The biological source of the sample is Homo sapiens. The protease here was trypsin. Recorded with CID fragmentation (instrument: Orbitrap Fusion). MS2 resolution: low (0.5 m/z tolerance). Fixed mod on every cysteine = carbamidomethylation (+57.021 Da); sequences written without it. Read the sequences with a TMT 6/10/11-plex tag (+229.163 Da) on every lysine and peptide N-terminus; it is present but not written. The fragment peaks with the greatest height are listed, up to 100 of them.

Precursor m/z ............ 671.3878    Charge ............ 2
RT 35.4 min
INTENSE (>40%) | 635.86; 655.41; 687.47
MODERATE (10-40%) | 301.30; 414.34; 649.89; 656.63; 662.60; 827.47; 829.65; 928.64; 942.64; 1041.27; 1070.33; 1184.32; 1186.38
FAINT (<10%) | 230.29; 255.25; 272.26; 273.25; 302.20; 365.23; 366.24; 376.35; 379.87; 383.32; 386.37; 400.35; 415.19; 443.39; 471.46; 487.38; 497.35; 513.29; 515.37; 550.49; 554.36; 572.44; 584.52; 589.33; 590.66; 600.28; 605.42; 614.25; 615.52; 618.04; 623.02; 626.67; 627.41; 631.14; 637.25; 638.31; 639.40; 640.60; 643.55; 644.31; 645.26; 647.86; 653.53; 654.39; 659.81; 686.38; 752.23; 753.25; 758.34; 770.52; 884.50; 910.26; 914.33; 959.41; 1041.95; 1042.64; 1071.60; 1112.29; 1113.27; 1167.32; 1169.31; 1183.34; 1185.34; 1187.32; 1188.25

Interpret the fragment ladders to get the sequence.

Given a precursor m/z of 671.3878 and a charge of 2+, the neutral mass equals 1340.761 Da.

y series (read from the C-terminus; start 19.018, water plus a proton):
y2 272.26: +253.24 = maybe P + R; order not shown
y3 400.35: +128.09 = Q
y4 513.29: +112.94 = L/I
y5 584.52: +71.23 = A
y6 655.41: +70.89 = A
y7 770.52: +115.11 = D
y8 827.47: +56.95 = G
y9 928.64: +101.17 = T
MH+ - last y ion: 413.13 = maybe A + L/I, or P + S, after taking off the terminal +229.16; order not shown

b ladder, read from the N-terminal end, beginning with a proton (1.007):
b1 301.30: +300.29 = A with the terminal +229.16
b2 414.34: +113.04 = L/I
b3 515.37: +101.03 = T
b4 572.44: +57.07 = G
b5 687.47: +115.03 = D
b6 758.34: +70.87 = A
b7 829.65: +71.31 = A
b8 942.64: +112.99 = L/I
Last b -> MH+ - H2O (whole peptide): 381.12 = a gap that this step does not resolve

From these steps alone: ALTGDAALQ<253.24>. Any L could be I.

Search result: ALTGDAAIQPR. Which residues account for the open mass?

- PR: calculated 253.154, observed 253.24
Its calculated mass is 1340.762 Da, and the precursor gives 1340.761.

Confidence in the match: secure
Assignments: {"655.41": "y6", "687.47": "b5", "829.65": "b7", "928.64": "y9", "942.64": "b8", "662.60": "parent-H2O^2", "301.30": "b1", "827.47": "y8", "414.34": "b2", "758.34": "b6", "515.37": "b3", "273.25": "a1", "255.25": "y2-NH3", "770.52": "y7", "272.26": "y2", "1042.64": "a9", "386.37": "a2", "584.52": "y5", "415.19": "b2 M+1", "572.44": "b4", "513.29": "y4", "400.35": "y3"}